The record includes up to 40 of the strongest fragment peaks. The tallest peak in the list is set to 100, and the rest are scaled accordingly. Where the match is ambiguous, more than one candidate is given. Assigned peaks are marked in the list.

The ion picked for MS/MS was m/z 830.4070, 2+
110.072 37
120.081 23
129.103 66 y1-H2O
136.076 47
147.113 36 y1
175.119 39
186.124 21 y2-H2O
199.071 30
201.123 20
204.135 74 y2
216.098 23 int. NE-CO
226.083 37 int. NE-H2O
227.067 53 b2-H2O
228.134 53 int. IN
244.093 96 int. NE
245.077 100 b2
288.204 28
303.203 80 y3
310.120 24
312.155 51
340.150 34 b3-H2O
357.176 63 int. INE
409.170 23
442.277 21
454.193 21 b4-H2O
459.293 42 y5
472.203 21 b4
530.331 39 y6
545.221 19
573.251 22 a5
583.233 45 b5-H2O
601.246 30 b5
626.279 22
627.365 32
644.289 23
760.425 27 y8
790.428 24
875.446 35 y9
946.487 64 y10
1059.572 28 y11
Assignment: EDINEIADTEAGVVGK
Probability: 99%
Modifications: none | Theoretical neutral mass: 1658.7999 Da | Error: -0.3 ppm

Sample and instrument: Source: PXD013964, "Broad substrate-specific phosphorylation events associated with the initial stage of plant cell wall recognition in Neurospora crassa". The sample originates from Neurospora crassa. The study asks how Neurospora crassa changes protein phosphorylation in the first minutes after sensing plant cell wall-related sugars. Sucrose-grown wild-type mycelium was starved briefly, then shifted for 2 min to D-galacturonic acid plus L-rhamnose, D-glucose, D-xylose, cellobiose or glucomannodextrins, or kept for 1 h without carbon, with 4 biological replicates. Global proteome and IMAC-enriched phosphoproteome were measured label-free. Recorded for this sample: strain: FGSC 2489; genotype: wild type; medium: Vogel's salts, pre-grown on 2% sucrose; treatment: D-galacturonic acid + L-rhamnose; dose: 1 mM each; time: 2 minute. The proteins had been digested by trypsin. Spectra from Q Exactive.